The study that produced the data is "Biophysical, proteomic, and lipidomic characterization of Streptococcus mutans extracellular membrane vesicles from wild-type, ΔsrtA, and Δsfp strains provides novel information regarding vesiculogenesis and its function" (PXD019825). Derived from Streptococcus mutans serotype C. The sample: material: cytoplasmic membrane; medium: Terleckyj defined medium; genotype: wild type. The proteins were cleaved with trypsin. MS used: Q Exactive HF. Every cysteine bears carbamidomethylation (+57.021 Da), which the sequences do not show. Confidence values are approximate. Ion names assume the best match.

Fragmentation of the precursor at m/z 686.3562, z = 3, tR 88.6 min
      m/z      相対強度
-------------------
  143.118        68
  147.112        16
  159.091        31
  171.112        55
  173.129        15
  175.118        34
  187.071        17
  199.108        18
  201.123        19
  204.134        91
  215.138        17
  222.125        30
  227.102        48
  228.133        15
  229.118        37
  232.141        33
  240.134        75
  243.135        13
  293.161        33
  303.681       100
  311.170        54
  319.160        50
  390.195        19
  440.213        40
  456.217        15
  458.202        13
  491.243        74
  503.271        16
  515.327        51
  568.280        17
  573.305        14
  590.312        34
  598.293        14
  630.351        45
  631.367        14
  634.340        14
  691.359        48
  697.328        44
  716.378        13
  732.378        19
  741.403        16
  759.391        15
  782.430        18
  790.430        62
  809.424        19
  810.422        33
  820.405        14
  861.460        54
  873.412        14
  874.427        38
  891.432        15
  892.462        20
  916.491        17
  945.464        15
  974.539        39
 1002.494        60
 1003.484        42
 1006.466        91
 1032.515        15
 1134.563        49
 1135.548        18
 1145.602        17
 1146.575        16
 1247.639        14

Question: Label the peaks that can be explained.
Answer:
* 147.11 = y1
* 204.13 = y2
* 319.16 = y3
* 390.20 = y4
* 491.24 = y5
* 590.31 = y6
* 691.36 = y7
* 820.41 = y8
* 891.43 = y9
* 1006.47 = y10
* 1134.56 = y11
* 1247.64 = y12
* 809.42 = y15^2+
* 240.13 = b2
* 311.17 = b3
* 440.21 = b4
* 697.33 = b6
* 222.13 = b2-H2O
* 293.16 = b3-H2O
* 173.13 = int(TV-CO)
* 187.07 = int(DA)
* 201.12 = int(TV)
* 458.20 = int(AEWA)
* 159.09 = imm W

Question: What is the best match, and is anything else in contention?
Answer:
#1 (pyro)-QKAEWALLKDAETVTADGK (almost certain, 99%)

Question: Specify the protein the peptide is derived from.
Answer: Phosphoenolpyruvate-protein phosphotransferase (ptsI, P45595), residues 251 to 269.

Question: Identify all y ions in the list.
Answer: y1, y2, y3, y4, y5, y6, y7, y8, y9, y10, y11, y12 and y15.